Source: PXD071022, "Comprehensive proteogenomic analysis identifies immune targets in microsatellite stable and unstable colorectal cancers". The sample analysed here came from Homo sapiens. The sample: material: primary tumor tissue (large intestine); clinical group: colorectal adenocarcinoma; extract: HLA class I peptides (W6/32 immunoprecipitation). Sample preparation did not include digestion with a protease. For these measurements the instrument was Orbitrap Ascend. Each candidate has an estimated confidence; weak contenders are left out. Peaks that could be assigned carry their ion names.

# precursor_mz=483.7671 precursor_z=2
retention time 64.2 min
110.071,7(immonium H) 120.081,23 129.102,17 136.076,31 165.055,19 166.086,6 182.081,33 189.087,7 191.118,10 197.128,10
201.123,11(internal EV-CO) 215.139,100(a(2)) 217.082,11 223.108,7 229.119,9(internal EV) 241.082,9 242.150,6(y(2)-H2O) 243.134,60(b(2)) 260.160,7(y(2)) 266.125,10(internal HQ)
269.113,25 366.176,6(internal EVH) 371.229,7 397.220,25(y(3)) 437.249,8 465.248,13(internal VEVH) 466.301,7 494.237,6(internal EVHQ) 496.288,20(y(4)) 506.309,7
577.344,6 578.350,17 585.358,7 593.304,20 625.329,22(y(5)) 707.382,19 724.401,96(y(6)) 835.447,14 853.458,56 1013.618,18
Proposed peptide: LEVEVHQL (prob. 99%)
Modifications: none; Chemical formula: C43H71N11O14; Calculated monoisotopic mass: 965.5182 Da; Intensity explained: 50%; Cleavages seen: 5 of 7; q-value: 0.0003; From protein: GRIP and coiled-coil domain-containing protein 1 (GCC1, Q96CN9); Protein positions: 677-684; Organism: Homo sapiens; Residues whose order the peaks leave open: L1-E2, Q7-L8